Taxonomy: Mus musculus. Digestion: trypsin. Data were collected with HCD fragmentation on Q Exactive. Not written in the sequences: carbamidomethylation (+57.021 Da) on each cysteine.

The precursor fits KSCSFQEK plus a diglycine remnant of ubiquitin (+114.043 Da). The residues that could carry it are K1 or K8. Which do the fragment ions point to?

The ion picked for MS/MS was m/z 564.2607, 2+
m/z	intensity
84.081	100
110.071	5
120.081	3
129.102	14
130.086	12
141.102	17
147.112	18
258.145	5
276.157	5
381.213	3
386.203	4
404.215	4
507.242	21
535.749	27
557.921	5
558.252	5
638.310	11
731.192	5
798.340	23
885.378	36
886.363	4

The modification is on K1: K(+114.04)SCSFQEK. For y1 at 147.112, y6 at 798.340 and y7 at 885.378, K1 gives a match and placement on K8 gives none.

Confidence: 99%
Assignments: 147.112 is y1, 276.157 is y2, 404.215 is y3, 638.310 is y5, 798.340 is y6, 885.378 is y7, 129.102 is y1-H2O, 130.086 is y1-NH3, 258.145 is y2-H2O, 386.203 is y3-H2O, 84.081 is K-NH3 immonium, 120.081 is F immonium